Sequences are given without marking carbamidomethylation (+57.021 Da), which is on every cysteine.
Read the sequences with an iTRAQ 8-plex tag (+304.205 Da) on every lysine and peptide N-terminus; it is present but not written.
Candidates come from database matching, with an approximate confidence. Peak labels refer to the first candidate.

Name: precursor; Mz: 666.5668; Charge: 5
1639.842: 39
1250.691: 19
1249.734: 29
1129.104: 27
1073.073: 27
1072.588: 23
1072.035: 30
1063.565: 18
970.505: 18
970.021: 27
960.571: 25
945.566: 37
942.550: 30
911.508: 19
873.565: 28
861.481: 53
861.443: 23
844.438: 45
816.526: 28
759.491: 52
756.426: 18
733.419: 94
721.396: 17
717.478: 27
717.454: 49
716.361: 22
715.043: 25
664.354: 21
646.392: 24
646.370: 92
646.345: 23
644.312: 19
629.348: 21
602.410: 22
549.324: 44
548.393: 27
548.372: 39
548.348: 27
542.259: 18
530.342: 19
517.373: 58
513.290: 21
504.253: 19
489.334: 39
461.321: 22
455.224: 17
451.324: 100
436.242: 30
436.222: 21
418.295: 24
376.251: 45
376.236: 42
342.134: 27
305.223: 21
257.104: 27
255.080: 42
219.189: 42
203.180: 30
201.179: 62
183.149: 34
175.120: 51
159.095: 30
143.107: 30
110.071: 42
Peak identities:
- 110.071: imm(H)
- 175.120: y1
- 376.251: b1
- 436.222: y3
- 489.334: b2
- 513.290: b7 2+
- 549.324: y4
- 602.410: b3
- 629.348: y5-NH3
- 646.370: y5
- 715.043: b16 3+
- 716.361: y6-NH3
- 717.454: b4
- 844.438: y7-NH3
- 861.443: y7
- 911.508: b6
- 970.021: b14 2+
- 1072.035: b16 2+
- 1639.842: b12
Putative IDs:
  ALLDGHNLDDRDWLFGLIVQSPLFNR - secure, 99%
Elemental formula: C145[13C]7H234N41[15N]O42 | Mass error: +9.2 ppm | Intensity explained: 32% | Backbone bonds with an ion: 14 of 25 | From protein: Acyl-coenzyme A oxidase (Ahy_A03g015158, A0A445DZS7) | Observed mass: 3327.798 Da | Order not shown by the fragments: G5-H6, L8-D12, W13-L14, F15-G16, L17-V19, Q20-S21, F24-N25

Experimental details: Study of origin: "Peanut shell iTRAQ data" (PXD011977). Taxon: Arachis hypogaea. Conditions of this sample: run type: fraction series; material: shell; extract: high-pH reversed-phase peptide fraction; itraq channels: mixed treatment conditions. Digestion protease: trypsin. Measured on TripleTOF 5600.